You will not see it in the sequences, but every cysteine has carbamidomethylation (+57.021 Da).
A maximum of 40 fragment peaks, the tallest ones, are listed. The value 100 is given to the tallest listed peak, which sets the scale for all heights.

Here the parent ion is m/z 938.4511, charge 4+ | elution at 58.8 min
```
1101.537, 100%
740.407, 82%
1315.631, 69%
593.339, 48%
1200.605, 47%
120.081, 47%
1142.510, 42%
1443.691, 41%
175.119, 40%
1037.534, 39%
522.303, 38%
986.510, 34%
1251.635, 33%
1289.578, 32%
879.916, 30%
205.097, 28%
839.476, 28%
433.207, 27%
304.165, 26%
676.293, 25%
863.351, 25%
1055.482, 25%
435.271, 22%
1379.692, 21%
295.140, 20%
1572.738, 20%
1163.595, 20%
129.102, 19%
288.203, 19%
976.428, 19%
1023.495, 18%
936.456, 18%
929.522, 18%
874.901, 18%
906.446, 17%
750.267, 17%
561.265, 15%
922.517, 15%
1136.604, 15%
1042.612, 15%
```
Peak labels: 175.119 y1 +R, 288.203 y2 +I, 1055.482 y9, 1142.510 y10 +S, 1289.578 y11 +F, 874.901 y16++, 1101.537 y31+++, 750.267 b7, 863.351 b8 +L, 976.428 b9 +I, 879.916 b17-H2O++, 936.456 b18-H2O++, 120.081 imm(F)
What it could be: {"[-17.0265]-QHEADADLINAGKETVTILPGASFFSSDESFAMIR": "90%"}
Matched intensity: 35%
Backbone bonds with an ion: 10 of 34
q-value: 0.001
Source protein: Succinyl-CoA:3-ketoacid coenzyme A transferase 1, mitochondrial (OXCT1, P55809)
Location: 356-390
Species: Homo sapiens
Neutral mass: 3749.775 Da
Residues the ladder does not order: Q1-A4, D5-D7, N10-L19, P20-F24, S27-M33

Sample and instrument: Species sampled: Homo sapiens. Sample conditions: material: right atrium biopsy; clinical group: mitral valve regurgitation; fraction: 4. The peptides come from proteins digested with trypsin. Precursors were fragmented using HCD; instrument: Q Exactive.